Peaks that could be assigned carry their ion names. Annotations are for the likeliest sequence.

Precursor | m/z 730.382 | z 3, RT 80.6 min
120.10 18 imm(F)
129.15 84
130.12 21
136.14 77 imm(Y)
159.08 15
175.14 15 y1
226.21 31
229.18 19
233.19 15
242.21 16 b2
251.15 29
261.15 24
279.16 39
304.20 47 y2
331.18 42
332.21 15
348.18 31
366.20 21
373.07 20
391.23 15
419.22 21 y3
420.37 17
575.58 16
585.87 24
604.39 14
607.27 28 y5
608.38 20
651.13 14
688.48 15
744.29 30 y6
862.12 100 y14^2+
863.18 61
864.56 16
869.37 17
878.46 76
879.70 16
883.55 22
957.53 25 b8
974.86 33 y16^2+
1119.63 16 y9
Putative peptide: KLPKPYVMLFDLHGMDER
Chance of being right: 99%
Modified residues: none
Explained intensity: 36%
Residues whose order the peaks leave open: K1-L2, P3-K4, P5-M8, F10-L12, G14-M15

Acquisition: Cleaved with trypsin. The peptide ions were fragmented by HCD; the mass spectrometer was Orbitrap Fusion. MS2 resolution: low (0.5 m/z tolerance).